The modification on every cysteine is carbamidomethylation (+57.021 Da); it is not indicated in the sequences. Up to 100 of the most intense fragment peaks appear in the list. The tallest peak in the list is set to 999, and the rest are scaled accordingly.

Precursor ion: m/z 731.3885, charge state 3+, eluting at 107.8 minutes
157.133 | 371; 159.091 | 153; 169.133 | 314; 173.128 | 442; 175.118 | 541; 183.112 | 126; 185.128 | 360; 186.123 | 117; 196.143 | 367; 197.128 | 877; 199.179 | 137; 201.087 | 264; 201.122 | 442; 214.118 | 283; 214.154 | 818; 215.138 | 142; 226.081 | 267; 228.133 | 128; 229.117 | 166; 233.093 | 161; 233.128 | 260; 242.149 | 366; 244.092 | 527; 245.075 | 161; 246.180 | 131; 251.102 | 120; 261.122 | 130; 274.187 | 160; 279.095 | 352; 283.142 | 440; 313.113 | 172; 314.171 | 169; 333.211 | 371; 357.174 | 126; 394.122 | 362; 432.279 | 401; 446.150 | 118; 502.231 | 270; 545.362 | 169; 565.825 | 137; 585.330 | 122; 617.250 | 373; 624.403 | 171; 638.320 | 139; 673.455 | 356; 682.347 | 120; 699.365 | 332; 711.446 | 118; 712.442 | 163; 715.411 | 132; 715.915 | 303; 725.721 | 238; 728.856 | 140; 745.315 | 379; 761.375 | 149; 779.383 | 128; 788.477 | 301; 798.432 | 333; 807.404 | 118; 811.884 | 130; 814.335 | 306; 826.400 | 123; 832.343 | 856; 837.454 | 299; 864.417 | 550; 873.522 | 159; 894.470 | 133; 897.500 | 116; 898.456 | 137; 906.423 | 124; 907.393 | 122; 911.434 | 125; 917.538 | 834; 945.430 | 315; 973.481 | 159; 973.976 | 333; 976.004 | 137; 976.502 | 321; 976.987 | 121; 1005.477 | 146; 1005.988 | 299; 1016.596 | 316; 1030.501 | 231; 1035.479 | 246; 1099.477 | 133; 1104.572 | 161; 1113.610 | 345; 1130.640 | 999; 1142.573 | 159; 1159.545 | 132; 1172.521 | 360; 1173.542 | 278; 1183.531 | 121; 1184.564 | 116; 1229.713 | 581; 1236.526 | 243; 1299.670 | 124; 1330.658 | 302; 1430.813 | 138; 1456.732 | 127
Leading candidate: QIYDDQSLVNVEDKIVSVK (firm)
Elemental formula: C96H158N24O34
Monoisotopic mass: 2191.1372 Da
Matched intensity: 37%
Bonds covered: 13 of 18
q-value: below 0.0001
Measured neutral mass: 2191.144 Da
Assignments: 214.15 a2+; 242.15 b2+; 246.18 y2+; 333.21 y3+; 394.12 int. YDD; 432.28 y4+; 446.15 int. DDQS; 502.23 b4-H2O+; 545.36 y5+; 565.83 y10++; 617.25 b5-H2O+; 673.46 y6+; 715.41 y13++; 725.72 prec-NH3+++; 745.32 b6-H2O+; 788.48 y7+; 832.34 b7-H2O+; 894.47 y16++; 917.54 y8+; 945.43 b8-H2O+; 973.98 b17++; 976.00 y17++; 1016.60 y9+; 1113.61 y10-NH3+; 1130.64 y10+; 1159.55 b10-NH3+; 1229.71 y11+

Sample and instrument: Taxonomy: Mytilus edulis. Experimental condition: material: digestive gland mitochondria; extract: phosphoprotein enrichment; treatment: hypoxia-reoxygenation (10 min anoxia, 15 min reoxygenation). Digested with trypsin. Spectrometer: Q Exactive.